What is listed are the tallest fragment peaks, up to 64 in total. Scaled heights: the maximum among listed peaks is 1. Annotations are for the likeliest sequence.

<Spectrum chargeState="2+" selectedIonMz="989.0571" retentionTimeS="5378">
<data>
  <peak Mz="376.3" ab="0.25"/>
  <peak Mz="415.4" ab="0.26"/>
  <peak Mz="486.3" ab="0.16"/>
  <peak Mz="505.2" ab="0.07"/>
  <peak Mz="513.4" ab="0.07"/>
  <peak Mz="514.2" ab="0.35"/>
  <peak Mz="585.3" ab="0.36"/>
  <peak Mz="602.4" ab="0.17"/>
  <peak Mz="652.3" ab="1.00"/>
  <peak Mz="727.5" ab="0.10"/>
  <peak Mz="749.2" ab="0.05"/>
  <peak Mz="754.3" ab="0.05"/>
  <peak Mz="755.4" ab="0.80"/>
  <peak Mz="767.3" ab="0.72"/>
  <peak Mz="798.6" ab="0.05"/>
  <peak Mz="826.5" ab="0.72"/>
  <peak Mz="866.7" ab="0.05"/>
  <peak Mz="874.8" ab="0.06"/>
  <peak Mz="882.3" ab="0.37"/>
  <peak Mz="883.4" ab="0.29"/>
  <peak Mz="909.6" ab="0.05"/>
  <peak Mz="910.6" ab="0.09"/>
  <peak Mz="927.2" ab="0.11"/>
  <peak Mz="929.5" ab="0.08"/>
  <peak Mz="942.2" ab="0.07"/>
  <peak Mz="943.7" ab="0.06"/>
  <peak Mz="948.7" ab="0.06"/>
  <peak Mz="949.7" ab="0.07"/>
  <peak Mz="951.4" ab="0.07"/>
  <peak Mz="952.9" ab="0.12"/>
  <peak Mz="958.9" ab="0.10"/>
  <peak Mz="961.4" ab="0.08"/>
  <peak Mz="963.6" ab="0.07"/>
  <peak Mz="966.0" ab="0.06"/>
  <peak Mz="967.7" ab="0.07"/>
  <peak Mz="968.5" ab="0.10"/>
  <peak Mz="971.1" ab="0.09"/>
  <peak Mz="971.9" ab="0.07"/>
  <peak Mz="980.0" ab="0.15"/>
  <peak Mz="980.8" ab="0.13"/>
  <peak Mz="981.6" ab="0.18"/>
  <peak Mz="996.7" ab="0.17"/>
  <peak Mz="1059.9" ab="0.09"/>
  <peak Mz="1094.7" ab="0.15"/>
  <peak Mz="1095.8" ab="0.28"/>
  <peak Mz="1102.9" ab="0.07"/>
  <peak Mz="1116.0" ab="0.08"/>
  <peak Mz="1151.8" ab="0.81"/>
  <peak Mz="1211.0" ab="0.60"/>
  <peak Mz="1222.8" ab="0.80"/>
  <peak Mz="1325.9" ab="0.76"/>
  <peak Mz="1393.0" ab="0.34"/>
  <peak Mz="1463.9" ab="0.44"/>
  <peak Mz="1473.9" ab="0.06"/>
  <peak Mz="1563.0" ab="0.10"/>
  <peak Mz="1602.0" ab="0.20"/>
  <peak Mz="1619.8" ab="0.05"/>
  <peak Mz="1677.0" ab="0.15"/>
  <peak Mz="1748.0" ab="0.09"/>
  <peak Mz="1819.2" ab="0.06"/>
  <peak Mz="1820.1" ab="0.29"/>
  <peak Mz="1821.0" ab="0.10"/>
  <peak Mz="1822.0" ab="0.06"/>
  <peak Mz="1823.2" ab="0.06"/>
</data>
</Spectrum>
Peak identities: 376.3 -> y1 +K[+229.1629], 505.2 -> y2 +E, 652.3 -> y3 +F, 767.3 -> y4 +D, 882.3 -> y5 +D, 981.6 -> y6 +V, 1094.7 -> y7 +L, 1151.8 -> y8 +G, 1222.8 -> y9 +A, 1393.0 -> y10 +K[+42.0106], 1463.9 -> y11 +A, 1563.0 -> y12 +V, 1677.0 -> y13 +N, 415.4 -> b2 +[+229.1629]-AN, 514.2 -> b3 +V, 585.3 -> b4 +A, 755.4 -> b5 +K[+42.0106], 826.5 -> b6 +A, 996.7 -> b8 +GL, 1095.8 -> b9 +V, 1211.0 -> b10 +D, 1325.9 -> b11 +D, 1602.0 -> b13 +FE, 963.6 -> y6-H2O, 866.7 -> b7-NH3, 486.3 -> a3, 727.5 -> a5, 798.6 -> a6, 980.0 -> precursor-H2O²⁺
Proposed peptide: [+229.1629]-ANVAK[+42.0106]AGLVDDFEK[+229.1629], 99%
Modified residues: a TMT 6/10/11-plex tag on the N-terminus, acetylation on K5 and a TMT 6/10/11-plex tag on K14
Elemental formula: C83[13C]8H147N19[15N]2O27
Precursor mass error: +0.6 ppm
Matched intensity: 76%
Bonds covered: 13 of 13
Organism: Homo sapiens
Measured neutral mass: 1976.100 Da
Order taken from the database: none

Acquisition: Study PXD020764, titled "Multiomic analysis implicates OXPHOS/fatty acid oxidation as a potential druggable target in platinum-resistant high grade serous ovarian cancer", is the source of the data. Sample source (organism): Homo sapiens. The digestion used trypsin. Peptides were fragmented with CID and the spectra were recorded on Orbitrap Fusion. Fragment masses are of low resolution, good to about 0.5 m/z.